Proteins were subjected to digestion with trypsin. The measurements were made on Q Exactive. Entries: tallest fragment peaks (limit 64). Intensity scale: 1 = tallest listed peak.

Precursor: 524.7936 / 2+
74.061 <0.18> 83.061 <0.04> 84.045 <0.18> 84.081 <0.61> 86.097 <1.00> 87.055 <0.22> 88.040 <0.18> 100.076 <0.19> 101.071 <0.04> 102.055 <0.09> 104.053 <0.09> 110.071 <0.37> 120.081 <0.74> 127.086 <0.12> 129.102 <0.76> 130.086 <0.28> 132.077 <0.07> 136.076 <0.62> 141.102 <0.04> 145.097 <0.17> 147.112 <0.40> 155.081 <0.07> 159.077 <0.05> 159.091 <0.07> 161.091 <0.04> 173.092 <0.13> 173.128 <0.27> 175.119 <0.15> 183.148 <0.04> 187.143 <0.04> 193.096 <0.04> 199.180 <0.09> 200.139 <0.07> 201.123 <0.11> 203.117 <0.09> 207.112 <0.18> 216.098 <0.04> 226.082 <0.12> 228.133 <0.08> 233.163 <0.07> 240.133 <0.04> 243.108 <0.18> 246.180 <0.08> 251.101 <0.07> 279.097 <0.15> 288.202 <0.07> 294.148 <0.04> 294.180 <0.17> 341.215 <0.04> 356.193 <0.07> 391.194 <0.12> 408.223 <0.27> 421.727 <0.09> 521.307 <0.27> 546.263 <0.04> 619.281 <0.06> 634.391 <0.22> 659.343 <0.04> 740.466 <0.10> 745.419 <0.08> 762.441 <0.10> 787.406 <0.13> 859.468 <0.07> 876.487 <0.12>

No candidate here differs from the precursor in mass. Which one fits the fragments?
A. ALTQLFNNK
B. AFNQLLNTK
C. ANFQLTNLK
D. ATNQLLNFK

Candidate D. A count of matched b and y ions gives 1 for A, 1 for B, 1 for C and 8 for D.

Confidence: 99%
Peak annotations:
ion	m/z
imm. L/I	86.097
y1-18	129.102
imm. F	120.081
imm. K-17	84.081
y1	147.112
y1-17	130.086
y4	521.307
y3	408.223
imm. N	87.055
y5	634.391
imm. Q-17	84.045
imm. T	74.061
y2	294.180
a2	145.097
b2	173.092
y7	876.487
y3-17	391.194
y6	762.441
y6-17	745.419
b2-18	155.081
y7-17	859.468
int NQL	356.193
imm. Q	101.071
int LLN	341.215